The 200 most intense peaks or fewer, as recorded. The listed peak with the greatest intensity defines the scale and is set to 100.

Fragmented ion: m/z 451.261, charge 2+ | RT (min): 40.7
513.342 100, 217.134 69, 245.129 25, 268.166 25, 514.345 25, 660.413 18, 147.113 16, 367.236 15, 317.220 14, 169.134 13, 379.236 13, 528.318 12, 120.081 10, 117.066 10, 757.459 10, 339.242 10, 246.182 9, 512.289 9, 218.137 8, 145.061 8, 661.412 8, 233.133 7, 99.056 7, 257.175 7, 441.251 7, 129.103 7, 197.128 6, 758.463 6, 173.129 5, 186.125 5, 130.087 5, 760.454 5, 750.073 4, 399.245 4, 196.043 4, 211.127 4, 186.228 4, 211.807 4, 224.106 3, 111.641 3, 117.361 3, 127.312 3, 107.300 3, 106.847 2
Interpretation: GSPFPVAVK
Match confidence: secure
Modifications: none; Theoretical neutral mass: 900.5069 Da; Intensity explained: 83%; Bonds covered: 6 of 8; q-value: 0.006; Protein: FLNA (MEDL_20938, A0A8S3RF35); Residues: 187-195; Protein's organism: Mytilus edulis; Measured neutral mass: 900.507 Da; Order taken from the database: G1-S2, P5-V6
Peak identities:
  117.066 a(2)
  120.081 F immonium
  129.103 y(1)-H2O
  130.087 y(1)-NH3
  145.061 b(2)
  147.113 y(1)
  169.134 internal-PV-CO
  197.128 internal-PV
  217.134 internal-PF-CO
  218.137 internal-PF-CO iso1
  224.106 b(3)-H2O
  245.129 internal-PF
  246.182 y(2)
  257.175 y(5)²⁺
  268.166 internal-PVA
  317.220 y(3)
  367.236 internal-PVAV
  379.236 y(7)²⁺
  441.251 internal-PFPV
  512.289 internal-PFPVA
  513.342 y(5)
  514.345 y(5) iso1
  660.413 y(6)
  661.412 y(6) iso1
  757.459 y(7)
  758.463 y(7) iso1

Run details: Source species: Mytilus edulis. Digest: trypsin. Spectrometer: Orbitrap Fusion.